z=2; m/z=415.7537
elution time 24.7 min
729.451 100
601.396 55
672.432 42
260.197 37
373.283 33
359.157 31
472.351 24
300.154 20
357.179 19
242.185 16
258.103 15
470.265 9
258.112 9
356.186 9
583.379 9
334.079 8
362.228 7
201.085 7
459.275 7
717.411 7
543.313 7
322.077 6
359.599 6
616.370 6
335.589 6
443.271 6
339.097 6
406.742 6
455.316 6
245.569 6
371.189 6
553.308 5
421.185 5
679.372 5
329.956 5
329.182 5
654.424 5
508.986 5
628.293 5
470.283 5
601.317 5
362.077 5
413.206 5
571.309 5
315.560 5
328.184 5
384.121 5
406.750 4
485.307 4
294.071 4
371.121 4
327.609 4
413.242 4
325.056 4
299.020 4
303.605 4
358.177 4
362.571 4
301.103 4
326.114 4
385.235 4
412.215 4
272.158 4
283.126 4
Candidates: {"TGAEVLKL": 0.99}
Mods: none
Theoretical neutral mass: 829.4909 Da
Error: +2.3 ppm
Cleavages seen: 6 of 7
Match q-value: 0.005
Observed mass: 829.493 Da
Peak labels:
201.085 internal AE
242.185 y2-H2O
260.197 y2
300.154 internal AEV
357.179 internal GAEV
359.157 b4
373.283 y3
406.750 precursor-H2O 2+
413.242 internal AEVL
472.351 y4
543.313 a6
571.309 b6
583.379 y5-H2O
601.396 y5
654.424 y6-H2O
672.432 y6
729.451 y7

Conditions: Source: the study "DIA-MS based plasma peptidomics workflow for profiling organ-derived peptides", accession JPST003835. The analysed material came from Mus musculus. Sample conditions: material: plasma; extract: endogenous peptide extract. The peptides were not produced by a protease digestion step. What were the spectra measured on? timsTOF HT.